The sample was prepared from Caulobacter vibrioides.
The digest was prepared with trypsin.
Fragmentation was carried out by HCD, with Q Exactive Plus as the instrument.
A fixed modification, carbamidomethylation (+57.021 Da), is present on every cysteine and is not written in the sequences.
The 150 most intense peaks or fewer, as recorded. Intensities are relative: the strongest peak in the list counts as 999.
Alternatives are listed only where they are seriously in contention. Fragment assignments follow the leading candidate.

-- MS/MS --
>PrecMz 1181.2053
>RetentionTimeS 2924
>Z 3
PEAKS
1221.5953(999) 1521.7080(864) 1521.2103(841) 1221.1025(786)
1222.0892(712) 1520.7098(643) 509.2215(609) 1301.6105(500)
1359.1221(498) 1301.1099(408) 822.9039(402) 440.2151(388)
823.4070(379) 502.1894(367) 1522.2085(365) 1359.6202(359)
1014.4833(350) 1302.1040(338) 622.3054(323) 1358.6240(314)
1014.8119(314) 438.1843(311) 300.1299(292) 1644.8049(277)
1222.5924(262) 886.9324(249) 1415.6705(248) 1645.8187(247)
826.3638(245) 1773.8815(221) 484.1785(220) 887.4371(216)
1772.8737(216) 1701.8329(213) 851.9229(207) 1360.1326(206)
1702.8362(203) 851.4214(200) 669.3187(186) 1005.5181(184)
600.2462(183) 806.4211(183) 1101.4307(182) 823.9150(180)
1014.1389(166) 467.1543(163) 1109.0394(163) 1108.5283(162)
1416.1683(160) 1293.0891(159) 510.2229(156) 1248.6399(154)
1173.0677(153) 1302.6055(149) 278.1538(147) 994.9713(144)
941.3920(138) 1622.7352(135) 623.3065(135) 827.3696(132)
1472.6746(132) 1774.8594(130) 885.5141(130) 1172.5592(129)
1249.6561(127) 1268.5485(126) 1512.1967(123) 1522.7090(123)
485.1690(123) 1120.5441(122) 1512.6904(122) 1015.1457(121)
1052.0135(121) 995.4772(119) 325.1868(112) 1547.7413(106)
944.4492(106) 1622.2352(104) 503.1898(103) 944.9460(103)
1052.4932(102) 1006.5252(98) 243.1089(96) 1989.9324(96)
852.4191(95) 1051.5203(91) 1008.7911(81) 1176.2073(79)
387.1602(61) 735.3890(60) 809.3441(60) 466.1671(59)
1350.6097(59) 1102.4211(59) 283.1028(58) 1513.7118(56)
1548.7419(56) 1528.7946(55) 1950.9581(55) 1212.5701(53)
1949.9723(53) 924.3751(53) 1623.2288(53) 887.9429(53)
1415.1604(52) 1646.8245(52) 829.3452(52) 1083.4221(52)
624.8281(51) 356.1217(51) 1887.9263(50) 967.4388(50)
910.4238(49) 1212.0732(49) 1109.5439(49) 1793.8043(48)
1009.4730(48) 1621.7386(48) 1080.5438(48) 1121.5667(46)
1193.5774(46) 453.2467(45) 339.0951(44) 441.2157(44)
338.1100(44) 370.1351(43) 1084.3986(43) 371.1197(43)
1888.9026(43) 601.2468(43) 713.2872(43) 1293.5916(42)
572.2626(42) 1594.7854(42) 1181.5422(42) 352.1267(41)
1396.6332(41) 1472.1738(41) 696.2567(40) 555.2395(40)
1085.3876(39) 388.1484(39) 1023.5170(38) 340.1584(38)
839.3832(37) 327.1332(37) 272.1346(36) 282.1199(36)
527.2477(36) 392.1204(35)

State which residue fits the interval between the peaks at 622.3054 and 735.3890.
The two peaks differ by 113.0836; this matches leucine or isoleucine (L/I), residue mass 113.0841.

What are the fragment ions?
[(278.1538, "y2 +MK"), (438.1843, "y3 +C"), (509.2215, "y4 +A"), (622.3054, "y5 +I"), (735.3890, "y6 +I"), (806.4211, "y7 +A"), (1005.5181, "y9 +AQ"), (1120.5441, "y10 +D"), (1248.6399, "y11 +K"), (624.8281, "y11++"), (1547.7413, "y14 +PSD"), (1644.8049, "y15 +P"), (822.9039, "y15++"), (1701.8329, "y16 +G"), (851.4214, "y16++"), (1772.8737, "y17 +A"), (886.9324, "y17++"), (1887.9263, "y18 +D"), (944.4492, "y18++"), (994.9713, "y19++ +T"), (1051.5203, "y20++ +L"), (1108.5283, "y21++ +N"), (1172.5592, "y23++ +GA"), (1221.1025, "y24++ +P"), (1301.1099, "y25++ +C"), (1358.6240, "y26++ +D"), (1415.1604, "y27++ +L"), (1472.1738, "y28++ +N"), (1520.7098, "y29++ +P"), (1621.7386, "y31++ +SD"), (300.1299, "b4"), (387.1602, "b5 +S"), (502.1894, "b6 +D"), (713.2872, "b8 +PN"), (826.3638, "b9 +L"), (941.3920, "b10 +D"), (1101.4307, "b11 +C"), (1212.0732, "y24-H2O++"), (1512.1967, "y29-NH3++"), (282.1199, "b4-H2O"), (283.1028, "b4-NH3"), (370.1351, "b5-NH3"), (484.1785, "b6-H2O"), (485.1690, "b6-NH3"), (696.2567, "b8-NH3"), (809.3441, "b9-NH3"), (924.3751, "b10-NH3"), (1083.4221, "b11-H2O"), (1084.3986, "b11-NH3"), (272.1346, "a4"), (243.1089, "int. GGQ"), (325.1868, "int. PNL"), (340.1584, "int. PGAN"), (388.1484, "int. GQSD"), (440.2151, "int. DPNL"), (453.2467, "int. PGANL"), (503.1898, "int. NLDC"), (600.2462, "int. PNLDC"), (441.2157, "int. DPNL iso1"), (510.2229, "y4 iso1"), (601.2468, "int. PNLDC iso1"), (623.3065, "y5 iso1"), (823.4070, "y15++ iso1"), (823.9150, "y15++ iso2"), (827.3696, "b9 iso1"), (851.9229, "y16++ iso1"), (852.4191, "y16++ iso2"), (887.4371, "y17++ iso1"), (887.9429, "y17++ iso2"), (944.9460, "y18++ iso1"), (995.4772, "y19++ iso1"), (1006.5252, "y9 iso1"), (1052.0135, "y20++ iso1"), (1109.0394, "y21++ iso1"), (1109.5439, "y21++ iso2"), (1173.0677, "y23++ iso1"), (1212.5701, "y24-H2O++ iso1"), (1221.5953, "y24++ iso1"), (1222.0892, "y24++ iso2"), (1222.5924, "y24++ iso3"), (1301.6105, "y25++ iso1"), (1302.1040, "y25++ iso2"), (1302.6055, "y25++ iso3"), (1359.1221, "y26++ iso1"), (1359.6202, "y26++ iso2"), (1360.1326, "y26++ iso3"), (1472.6746, "y28++ iso1"), (1512.6904, "y29-NH3++ iso1"), (1521.2103, "y29++ iso1"), (1521.7080, "y29++ iso2"), (1522.2085, "y29++ iso3"), (1548.7419, "y14 iso1"), (1622.2352, "y31++ iso1"), (1622.7352, "y31++ iso2"), (1623.2288, "y31++ iso3"), (1645.8187, "y15 iso1"), (1646.8245, "y15 iso2"), (1702.8362, "y16 iso1"), (1773.8815, "y17 iso1")]

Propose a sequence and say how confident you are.
GGGQSDPNLDCPGANLTDAGPPSDKDAQAIIACMK
Match probability: 99%

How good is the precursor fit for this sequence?
That is an error of +0.6 ppm, since the calculated m/z is 1181.2046.

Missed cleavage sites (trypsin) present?
Number missed: 1, directly after K25.